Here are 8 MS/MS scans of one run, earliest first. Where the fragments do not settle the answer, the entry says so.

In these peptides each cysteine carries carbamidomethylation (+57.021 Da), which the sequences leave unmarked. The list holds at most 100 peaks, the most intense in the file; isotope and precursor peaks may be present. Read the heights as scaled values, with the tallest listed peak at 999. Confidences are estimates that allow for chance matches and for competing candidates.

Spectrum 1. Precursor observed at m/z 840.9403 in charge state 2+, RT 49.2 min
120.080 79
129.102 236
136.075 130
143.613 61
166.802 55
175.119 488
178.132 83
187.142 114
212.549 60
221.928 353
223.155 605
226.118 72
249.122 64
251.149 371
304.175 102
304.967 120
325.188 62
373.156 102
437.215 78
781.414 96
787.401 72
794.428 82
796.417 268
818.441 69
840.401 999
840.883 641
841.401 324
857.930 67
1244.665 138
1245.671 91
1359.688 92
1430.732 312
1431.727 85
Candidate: HIAN[+0.9840]YISGIQTIGHR [0.90]
Theoretical neutral mass: 1679.8744 Da
Bond coverage: 4 of 14
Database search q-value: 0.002
Interpreted peaks:
136.08	imm(Y)
175.12	y(1)
223.16	a(2)
251.15	b(2)
304.18	b(3)-H2O
437.22	b(4)
1244.67	y(11)
1245.67	y(11) iso1
1359.69	y(12)
1430.73	y(13)
1431.73	y(13) iso1

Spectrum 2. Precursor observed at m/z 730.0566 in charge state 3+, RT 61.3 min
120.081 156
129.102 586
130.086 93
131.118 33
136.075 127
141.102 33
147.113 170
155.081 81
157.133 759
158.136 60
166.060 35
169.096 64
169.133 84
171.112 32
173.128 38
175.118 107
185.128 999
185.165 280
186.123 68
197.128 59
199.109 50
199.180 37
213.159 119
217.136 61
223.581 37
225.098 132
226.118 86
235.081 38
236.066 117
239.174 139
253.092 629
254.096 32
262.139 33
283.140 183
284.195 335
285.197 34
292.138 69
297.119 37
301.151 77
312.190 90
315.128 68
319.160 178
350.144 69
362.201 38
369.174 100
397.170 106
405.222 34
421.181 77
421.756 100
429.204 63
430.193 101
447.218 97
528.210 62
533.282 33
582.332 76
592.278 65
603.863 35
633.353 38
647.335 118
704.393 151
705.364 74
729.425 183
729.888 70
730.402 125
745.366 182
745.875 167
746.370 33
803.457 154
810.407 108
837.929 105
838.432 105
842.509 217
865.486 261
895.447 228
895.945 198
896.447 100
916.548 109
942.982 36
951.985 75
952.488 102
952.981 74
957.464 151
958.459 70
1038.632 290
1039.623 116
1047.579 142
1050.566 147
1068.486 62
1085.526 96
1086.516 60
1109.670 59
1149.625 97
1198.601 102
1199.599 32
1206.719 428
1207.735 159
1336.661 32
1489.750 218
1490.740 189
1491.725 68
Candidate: ALVLN[+0.9840]GKPGHLQFYSLQGDK with an M+2 precursor [0.90]
Theoretical neutral mass: 2185.1532 Da
Bond coverage: 13 of 19
Interpreted peaks:
120.08	imm(F)
129.10	y(1)-H2O
130.09	y(1)-NH3
136.08	imm(Y)
147.11	y(1)
157.13	a(2)
158.14	a(2) iso1
185.13	b(2)
262.14	y(2)
284.20	b(3)
285.20	b(3) iso1
292.14	internal PGH
301.15	y(3)-H2O
319.16	y(3)
405.22	internal PGHL
429.20	y(4)-H2O
430.19	y(4)-NH3
447.22	y(4)
533.28	internal PGHLQ
647.34	y(6)
745.37	y(13)++
837.93	y(15)++
838.43	y(15)++ iso1
895.45	y(16)++
895.95	y(16)++ iso1
896.45	y(16)++ iso2
942.98	y(17)-H2O++
951.99	y(17)++
952.49	y(17)++ iso1
952.98	y(17)++ iso2
957.46	y(8)
958.46	y(8) iso1
1068.49	y(9)-NH3
1085.53	y(9)
1198.60	y(10)
1199.60	y(10) iso1
1489.75	y(13)

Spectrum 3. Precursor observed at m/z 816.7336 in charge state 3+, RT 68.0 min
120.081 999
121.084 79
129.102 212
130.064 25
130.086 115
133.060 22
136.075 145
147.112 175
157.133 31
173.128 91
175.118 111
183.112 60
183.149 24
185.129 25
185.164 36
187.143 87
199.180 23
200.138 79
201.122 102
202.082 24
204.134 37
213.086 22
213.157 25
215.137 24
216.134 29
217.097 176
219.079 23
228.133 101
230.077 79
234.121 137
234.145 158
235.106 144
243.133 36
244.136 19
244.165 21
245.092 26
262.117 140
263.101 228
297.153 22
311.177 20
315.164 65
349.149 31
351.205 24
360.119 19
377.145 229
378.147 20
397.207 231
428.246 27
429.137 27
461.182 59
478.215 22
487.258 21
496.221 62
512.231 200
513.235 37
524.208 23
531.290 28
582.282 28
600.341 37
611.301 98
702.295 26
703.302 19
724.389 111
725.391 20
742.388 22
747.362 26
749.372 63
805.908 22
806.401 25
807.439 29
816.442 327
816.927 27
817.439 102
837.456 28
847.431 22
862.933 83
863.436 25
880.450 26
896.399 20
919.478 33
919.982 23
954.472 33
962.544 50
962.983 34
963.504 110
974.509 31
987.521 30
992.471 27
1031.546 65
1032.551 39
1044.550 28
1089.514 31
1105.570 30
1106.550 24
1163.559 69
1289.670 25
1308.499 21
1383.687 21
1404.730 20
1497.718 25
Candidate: FNN[+0.9840]FSLNLNTNHGHILVDYSK [0.75]; alternatively FN[+0.9840]NFSLNLNTNHGHILVDYSK [0.20]
The peaks do not settle the modification site.
Interpreted peaks (top candidate):
120.08	imm(F)
121.08	imm(F) iso1
129.10	y(1)-H2O
130.09	y(1)-NH3
136.08	imm(Y)
147.11	y(1)
173.13	internal SL-CO
183.11	internal SL-H2O
185.16	internal LV-CO
200.14	internal LN-CO
201.12	internal SL
202.08	internal NN[+0.9840]-CO
213.16	internal LV
216.13	y(2)-H2O
217.10	internal FS-H2O
228.13	internal LN
230.08	internal NN[+0.9840]
234.12	a(2)
234.15	y(2)
235.11	internal FS
245.09	b(2)-NH3
262.12	b(2)
263.10	internal N[+0.9840]F
297.15	y(5)-H2O++
315.16	internal SLN
349.15	a(3)
360.12	b(3)-NH3
377.15	b(3)
378.15	b(3) iso1
397.21	y(3)
428.25	internal SLNL
512.23	y(4)
513.24	y(4) iso1
524.21	b(4)
611.30	y(5)
724.39	y(6)
725.39	y(6) iso1
749.37	y(13)++
805.91	y(14)++
837.46	y(7)
862.93	y(15)++
863.44	y(15)++ iso1
919.48	y(16)++
919.98	y(16)++ iso1
954.47	y(17)-NH3++
962.98	y(17)++
974.51	y(8)
1031.55	y(9)
1032.55	y(9) iso1
1383.69	y(12)
1497.72	y(13)

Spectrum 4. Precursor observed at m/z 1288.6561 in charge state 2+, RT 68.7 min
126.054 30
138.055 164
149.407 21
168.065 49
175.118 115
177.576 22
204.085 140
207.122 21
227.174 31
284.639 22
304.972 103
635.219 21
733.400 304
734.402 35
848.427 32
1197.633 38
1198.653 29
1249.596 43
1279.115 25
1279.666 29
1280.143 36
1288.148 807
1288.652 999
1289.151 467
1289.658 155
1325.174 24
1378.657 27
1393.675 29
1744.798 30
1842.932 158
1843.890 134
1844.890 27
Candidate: LLISLSQGNRDESTNVDMSLVQR with an M+1 precursor [0.90]
Theoretical neutral mass: 2574.3072 Da
Bond coverage: 5 of 22
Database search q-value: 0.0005
Interpreted peaks:
175.12	y(1)
227.17	b(2)
733.40	y(6)
734.40	y(6) iso1
848.43	y(7)
1288.15	prec++
1288.65	prec++ iso1
1289.15	prec++ iso2
1289.66	prec++ iso3
1378.66	y(12)

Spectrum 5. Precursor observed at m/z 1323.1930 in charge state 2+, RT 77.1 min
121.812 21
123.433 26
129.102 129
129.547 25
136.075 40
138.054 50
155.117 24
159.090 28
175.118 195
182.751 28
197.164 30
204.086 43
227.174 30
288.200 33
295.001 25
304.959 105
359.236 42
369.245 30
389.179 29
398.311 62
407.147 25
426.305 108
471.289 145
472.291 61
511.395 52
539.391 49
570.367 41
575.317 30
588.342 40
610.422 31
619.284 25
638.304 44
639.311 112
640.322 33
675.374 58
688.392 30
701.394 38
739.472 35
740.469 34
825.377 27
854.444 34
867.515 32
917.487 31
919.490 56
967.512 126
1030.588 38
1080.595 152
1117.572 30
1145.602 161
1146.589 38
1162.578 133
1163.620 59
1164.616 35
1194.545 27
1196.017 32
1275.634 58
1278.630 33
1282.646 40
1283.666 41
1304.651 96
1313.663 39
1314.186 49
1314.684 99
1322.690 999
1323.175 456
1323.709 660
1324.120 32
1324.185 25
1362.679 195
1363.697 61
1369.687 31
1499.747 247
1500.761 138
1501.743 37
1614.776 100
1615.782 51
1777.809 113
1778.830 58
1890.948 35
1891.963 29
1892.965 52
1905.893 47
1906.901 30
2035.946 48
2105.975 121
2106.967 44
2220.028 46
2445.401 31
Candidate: KLAILAEQYDHSINEMLSTQALR with an M+1 precursor [0.99]
Theoretical neutral mass: 2643.3690 Da
Bond coverage: 16 of 22
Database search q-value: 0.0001
Interpreted peaks:
136.08	imm(Y)
175.12	y(1)
227.17	internal IL
288.20	y(2)
359.24	y(3)
369.25	internal AILA
398.31	a(4)
426.31	b(4)
511.40	a(5)
539.39	b(5)
588.34	y(5)
610.42	b(6)
675.37	y(6)
739.47	b(7)
740.47	b(7) iso1
854.44	b(15)-H2O++
867.52	b(8)
919.49	y(8)
1030.59	b(9)
1145.60	b(10)
1162.58	y(10)
1282.65	b(11)
1313.66	prec-H2O++
1314.19	prec-NH3++
1314.68	prec-NH3++ iso1
1362.68	y(12)
1369.69	b(12)
1499.75	y(13)
1500.76	y(13) iso1
1614.78	y(14)
1615.78	y(14) iso1
1777.81	y(15)
1905.89	y(16)
1906.90	y(16) iso1
2105.98	y(18)
2106.97	y(18) iso1

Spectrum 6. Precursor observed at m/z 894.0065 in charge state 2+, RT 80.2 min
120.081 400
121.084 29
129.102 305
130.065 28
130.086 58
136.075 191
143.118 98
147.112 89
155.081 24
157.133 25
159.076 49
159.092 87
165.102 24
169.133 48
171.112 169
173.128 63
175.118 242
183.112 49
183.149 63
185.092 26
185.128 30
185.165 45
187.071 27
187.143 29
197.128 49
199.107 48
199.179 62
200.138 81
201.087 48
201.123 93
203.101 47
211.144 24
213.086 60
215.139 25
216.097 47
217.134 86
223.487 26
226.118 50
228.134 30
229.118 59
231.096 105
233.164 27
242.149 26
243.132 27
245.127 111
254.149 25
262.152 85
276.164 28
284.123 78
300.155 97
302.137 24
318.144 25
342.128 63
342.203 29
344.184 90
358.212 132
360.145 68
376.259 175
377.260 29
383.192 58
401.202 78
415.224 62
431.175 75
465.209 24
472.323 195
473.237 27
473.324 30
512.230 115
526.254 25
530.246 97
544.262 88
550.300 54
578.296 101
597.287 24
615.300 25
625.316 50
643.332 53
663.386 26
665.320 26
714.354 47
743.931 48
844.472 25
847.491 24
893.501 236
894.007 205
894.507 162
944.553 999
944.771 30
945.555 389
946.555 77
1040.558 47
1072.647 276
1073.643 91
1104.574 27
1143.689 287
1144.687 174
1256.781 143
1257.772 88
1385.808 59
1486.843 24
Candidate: VAETELAKPLFDALLR with an M+1 precursor [0.99]
Theoretical neutral mass: 1785.0036 Da
Bond coverage: 10 of 15
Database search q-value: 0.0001
Interpreted peaks:
120.08	imm(F)
121.08	imm(F) iso1
143.12	a(2)
157.13	internal LA-CO
159.08	internal DA-CO
171.11	b(2)
175.12	y(1)
183.15	internal PL-CO
185.13	internal LA
187.07	internal DA
200.14	internal AK
201.09	internal AE
203.10	internal ET-CO
211.14	internal PL
213.09	internal ET-H2O
215.14	internal EL-CO
231.10	internal ET
243.13	internal EL
300.16	b(3)
358.21	internal PLF
383.19	b(4)-H2O
401.20	b(4)
431.18	internal AETE
472.32	y(4)
473.24	internal PLFD
473.32	y(4) iso1
512.23	b(5)-H2O
530.25	b(5)
625.32	b(6)-H2O
643.33	b(6)
743.93	y(13)++
847.49	y(7)
893.50	prec++
894.01	prec++ iso1
894.51	prec++ iso2
944.55	y(8)
945.56	y(8) iso1
946.56	y(8) iso2
1072.65	y(9)
1073.64	y(9) iso1
1143.69	y(10)
1144.69	y(10) iso1
1256.78	y(11)
1385.81	y(12)
1486.84	y(13)

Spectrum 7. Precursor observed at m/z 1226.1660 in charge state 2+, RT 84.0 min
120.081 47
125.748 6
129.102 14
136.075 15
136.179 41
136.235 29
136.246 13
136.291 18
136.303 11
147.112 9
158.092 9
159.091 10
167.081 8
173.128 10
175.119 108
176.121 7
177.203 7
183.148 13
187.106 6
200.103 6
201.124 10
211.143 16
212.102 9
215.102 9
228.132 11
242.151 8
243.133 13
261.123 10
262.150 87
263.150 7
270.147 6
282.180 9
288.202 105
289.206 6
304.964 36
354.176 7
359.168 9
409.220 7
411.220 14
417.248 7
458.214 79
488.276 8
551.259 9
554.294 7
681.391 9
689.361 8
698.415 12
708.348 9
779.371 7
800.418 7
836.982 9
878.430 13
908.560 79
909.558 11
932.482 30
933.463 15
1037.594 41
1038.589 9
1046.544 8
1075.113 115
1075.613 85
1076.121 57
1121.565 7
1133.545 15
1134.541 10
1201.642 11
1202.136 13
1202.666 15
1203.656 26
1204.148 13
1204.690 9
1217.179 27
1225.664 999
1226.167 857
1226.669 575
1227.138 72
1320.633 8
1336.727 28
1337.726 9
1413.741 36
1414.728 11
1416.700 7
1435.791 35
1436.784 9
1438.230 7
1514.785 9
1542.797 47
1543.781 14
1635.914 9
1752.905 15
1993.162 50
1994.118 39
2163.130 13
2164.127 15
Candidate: WDRPLFTVVGLEEPLPLAEIR with an M+1 precursor [0.99]
Theoretical neutral mass: 2449.3369 Da
Bond coverage: 12 of 20
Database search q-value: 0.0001
Interpreted peaks:
120.08	imm(F)
158.09	y(1)-NH3
159.09	imm(W)
173.13	internal TV-CO
175.12	y(1)
176.12	y(1) iso1
183.15	internal PL-CO
201.12	internal TV
211.14	internal PL
243.13	internal LE
282.18	internal PLA
288.20	y(2)
289.21	y(2) iso1
411.22	internal PLAE
417.25	y(3)
458.21	b(3)
488.28	y(4)
681.39	y(6)-NH3
698.42	y(6)
908.56	y(8)
909.56	y(8) iso1
1037.59	y(9)
1038.59	y(9) iso1
1075.11	y(19)++
1075.61	y(19)++ iso1
1076.12	y(19)++ iso2
1217.18	prec-NH3++
1225.66	prec++
1226.17	prec++ iso1
1226.67	prec++ iso2
1336.73	y(12)
1337.73	y(12) iso1
1413.74	b(12)
1435.79	y(13)
1436.78	y(13) iso1
1514.79	a(13)
1542.80	b(13)
1635.91	y(15)
1752.91	b(15)
1993.16	y(18)
2163.13	b(19)
2164.13	b(19) iso1

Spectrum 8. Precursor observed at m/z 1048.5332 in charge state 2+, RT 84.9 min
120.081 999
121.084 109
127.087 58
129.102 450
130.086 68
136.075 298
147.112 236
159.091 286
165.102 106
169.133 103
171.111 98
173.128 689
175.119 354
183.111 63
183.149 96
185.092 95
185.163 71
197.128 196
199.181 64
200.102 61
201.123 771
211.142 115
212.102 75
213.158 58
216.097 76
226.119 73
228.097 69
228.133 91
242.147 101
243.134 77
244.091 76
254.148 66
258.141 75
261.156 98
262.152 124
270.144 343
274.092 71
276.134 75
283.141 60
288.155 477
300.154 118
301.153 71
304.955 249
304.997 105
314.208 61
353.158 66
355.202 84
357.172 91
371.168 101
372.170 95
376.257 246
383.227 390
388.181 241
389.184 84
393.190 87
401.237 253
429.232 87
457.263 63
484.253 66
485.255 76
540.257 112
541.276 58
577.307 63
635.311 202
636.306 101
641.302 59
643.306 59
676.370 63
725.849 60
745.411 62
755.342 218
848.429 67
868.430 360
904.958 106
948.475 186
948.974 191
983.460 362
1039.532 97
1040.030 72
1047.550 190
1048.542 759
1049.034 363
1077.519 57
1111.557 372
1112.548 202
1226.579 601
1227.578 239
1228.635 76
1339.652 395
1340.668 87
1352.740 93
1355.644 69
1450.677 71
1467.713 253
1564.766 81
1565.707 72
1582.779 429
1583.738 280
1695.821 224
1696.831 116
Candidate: SISLLDQLDKDINTFSMR [0.99]
Theoretical neutral mass: 2095.0620 Da
Bond coverage: 15 of 17
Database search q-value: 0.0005
Interpreted peaks:
120.08	imm(F)
121.08	imm(F) iso1
173.13	a(2)
175.12	y(1)
183.11	b(2)-H2O
201.12	b(2)
216.10	internal NT
228.13	internal IN
242.15	internal QL
244.09	internal DQ
270.14	b(3)-H2O
288.16	b(3)
314.21	internal ISL
383.23	b(4)-H2O
393.19	y(3)
401.24	b(4)
429.23	internal SLLD
540.26	y(4)
641.30	y(5)
725.85	y(12)-NH3++
755.34	y(6)
848.43	y(14)++
868.43	y(7)
904.96	y(15)++
948.48	y(16)++
948.97	y(16)++ iso1
983.46	y(8)
1039.53	prec-H2O++
1040.03	prec-H2O++ iso1
1111.56	y(9)
1226.58	y(10)
1227.58	y(10) iso1
1228.64	b(11)
1339.65	y(11)
1450.68	y(12)-NH3
1467.71	y(12)
1564.77	y(13)-H2O
1565.71	y(13)-NH3
1582.78	y(13)
1695.82	y(14)
1696.83	y(14) iso1

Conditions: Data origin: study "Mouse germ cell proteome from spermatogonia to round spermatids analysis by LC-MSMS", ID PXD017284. Species sampled: Mus musculus. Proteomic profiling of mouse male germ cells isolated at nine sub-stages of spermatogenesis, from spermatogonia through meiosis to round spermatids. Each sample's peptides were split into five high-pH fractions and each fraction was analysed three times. Conditions of this sample: material: male germ cells; fraction: fraction 4. Enzyme: trypsin. The spectra come from Q Exactive HF, and fragmentation was by HCD.